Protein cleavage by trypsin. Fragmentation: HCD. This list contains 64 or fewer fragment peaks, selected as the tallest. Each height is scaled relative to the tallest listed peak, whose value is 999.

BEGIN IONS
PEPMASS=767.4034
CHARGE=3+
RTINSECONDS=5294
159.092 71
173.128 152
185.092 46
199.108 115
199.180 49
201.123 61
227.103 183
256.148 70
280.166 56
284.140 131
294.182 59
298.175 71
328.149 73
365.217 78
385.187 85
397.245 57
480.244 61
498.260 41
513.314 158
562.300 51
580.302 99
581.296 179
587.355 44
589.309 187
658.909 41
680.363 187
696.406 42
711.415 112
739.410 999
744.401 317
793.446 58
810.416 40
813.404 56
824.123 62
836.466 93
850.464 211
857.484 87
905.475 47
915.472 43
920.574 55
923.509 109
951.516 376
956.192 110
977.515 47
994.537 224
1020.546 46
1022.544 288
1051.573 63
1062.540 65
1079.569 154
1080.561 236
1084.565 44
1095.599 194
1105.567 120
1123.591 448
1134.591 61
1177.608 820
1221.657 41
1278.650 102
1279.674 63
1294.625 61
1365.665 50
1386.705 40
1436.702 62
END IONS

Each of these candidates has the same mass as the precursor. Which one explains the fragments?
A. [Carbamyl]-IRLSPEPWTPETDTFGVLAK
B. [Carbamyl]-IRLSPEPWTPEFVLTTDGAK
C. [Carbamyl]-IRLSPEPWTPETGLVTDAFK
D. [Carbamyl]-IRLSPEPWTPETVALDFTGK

Option C, [Carbamyl]-IRLSPEPWTPETGLVTDAFK. The matched b and y ions number 12 for A, 12 for B, 18 for C and 14 for D.

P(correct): 99%
Identified fragments:
- y2, 294.182
- y3, 365.217
- y4, 480.244
- y5, 581.296
- y6, 680.363
- y7, 793.446
- y8, 850.464
- y9, 951.516
- y10, 1080.561
- y11, 1177.608
- y11++, 589.309
- y12, 1278.650
- b4, 513.314
- b6, 739.410
- b7, 836.466
- b8, 1022.544
- b9, 1123.591
- b9++, 562.300
- y10-H2O, 1062.540
- y11-H2O++, 580.302
- b9-H2O, 1105.567
- a6, 711.415
- a9, 1095.599
- internal LS-CO, 173.128
- internal SP, 185.092
- internal TP, 199.108
- internal LS, 201.123
- internal PE, 227.103
- internal LSP-H2O, 280.166
- internal PW, 284.140
- internal LSP, 298.175
- internal TPE, 328.149
- internal PWT, 385.187
- internal PETGL, 498.260
- immonium W, 159.092